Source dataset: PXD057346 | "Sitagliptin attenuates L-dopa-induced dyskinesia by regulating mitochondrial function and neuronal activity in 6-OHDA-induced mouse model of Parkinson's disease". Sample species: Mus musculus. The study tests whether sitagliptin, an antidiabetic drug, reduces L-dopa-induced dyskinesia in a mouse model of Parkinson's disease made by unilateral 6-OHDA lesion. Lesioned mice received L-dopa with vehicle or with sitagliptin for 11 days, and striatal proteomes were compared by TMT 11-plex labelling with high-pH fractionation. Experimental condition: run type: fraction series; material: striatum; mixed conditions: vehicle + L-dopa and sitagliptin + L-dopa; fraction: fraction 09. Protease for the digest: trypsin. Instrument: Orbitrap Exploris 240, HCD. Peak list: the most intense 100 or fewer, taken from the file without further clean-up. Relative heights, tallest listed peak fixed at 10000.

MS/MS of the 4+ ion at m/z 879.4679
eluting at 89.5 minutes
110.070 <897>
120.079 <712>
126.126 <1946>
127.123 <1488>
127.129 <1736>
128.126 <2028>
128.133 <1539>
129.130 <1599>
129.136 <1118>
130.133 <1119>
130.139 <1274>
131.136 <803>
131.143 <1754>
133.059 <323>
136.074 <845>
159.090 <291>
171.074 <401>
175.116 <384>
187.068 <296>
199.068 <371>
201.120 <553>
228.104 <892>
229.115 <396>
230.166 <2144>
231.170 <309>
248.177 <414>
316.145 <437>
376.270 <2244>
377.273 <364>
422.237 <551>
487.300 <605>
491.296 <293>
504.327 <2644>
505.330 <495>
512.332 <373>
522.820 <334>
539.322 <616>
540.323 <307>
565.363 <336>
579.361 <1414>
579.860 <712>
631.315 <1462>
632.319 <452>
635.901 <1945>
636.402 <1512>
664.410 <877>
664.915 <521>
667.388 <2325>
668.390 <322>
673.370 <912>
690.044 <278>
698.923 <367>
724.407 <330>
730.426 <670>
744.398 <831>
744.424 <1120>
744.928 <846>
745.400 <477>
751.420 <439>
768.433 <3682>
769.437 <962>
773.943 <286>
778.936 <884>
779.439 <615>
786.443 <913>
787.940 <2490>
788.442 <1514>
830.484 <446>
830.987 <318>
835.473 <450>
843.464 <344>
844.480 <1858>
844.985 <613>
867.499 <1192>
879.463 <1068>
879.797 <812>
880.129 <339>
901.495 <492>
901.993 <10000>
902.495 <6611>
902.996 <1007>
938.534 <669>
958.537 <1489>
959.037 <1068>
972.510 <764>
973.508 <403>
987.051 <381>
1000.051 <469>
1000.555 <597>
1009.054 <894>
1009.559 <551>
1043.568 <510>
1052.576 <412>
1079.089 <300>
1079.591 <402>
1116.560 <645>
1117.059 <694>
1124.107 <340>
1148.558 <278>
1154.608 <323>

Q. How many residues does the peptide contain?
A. It contains 27 residues.

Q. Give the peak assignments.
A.
126.126,reporter ion
127.123,reporter ion
127.129,reporter ion
128.126,reporter ion
128.133,reporter ion
129.130,reporter ion
129.136,reporter ion
130.133,reporter ion
130.139,reporter ion
131.136,reporter ion
131.143,reporter ion
136.074,imm. Y
187.068,int AD
201.120,int SL
229.115,int ID
230.166,tag ion
231.170,tag ion M+1
316.145,int SID
376.270,y(1)
377.273,y(1) M+1
487.300,y(2)-17
504.327,y(2)
505.330,y(2) M+1
522.820,b(6)^2+
579.361,b(7)^2+
579.860,b(7)^2+ M+1
635.901,b(8)^2+
636.402,b(8)^2+ M+1
664.410,b(9)^2+
664.915,b(9)^2+ M+1
667.388,y(3)
668.390,y(3) M+1
744.424,b(10)^2+
744.928,b(10)^2+ M+1
768.433,y(4)
769.437,y(4) M+1
778.936,b(11)-18^2+
779.439,b(11)-18^2+ M+1
787.940,b(11)^2+
788.442,b(11)^2+ M+1
835.473,b(12)-18^2+
844.480,b(12)^2+
844.985,b(12)^2+ M+1
867.499,y(5)
879.463,precursor^4+
901.993,b(13)^2+
902.495,b(13)^2+ M+1
902.996,b(13)^2+ M+2
938.534,y(6)
958.537,b(14)^2+
959.037,b(14)^2+ M+1
1000.051,b(15)-18^2+
1000.555,b(15)-18^2+ M+1
1009.054,b(15)^2+
1009.559,b(15)^2+ M+1
1043.568,b(16)-18^2+
1052.576,b(16)^2+
1079.089,b(17)-18^2+
1079.591,b(17)-18^2+ M+1
1154.608,y(8)

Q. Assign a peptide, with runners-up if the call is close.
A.
  [TMT6plex]-ALEK[TMT6plex]GSLLGC[Carbamidomethyl]SIDITSAADSEAVTYQK[TMT6plex]	confident

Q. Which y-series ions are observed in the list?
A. y1, y2, y3, y4, y5, y6 and y8.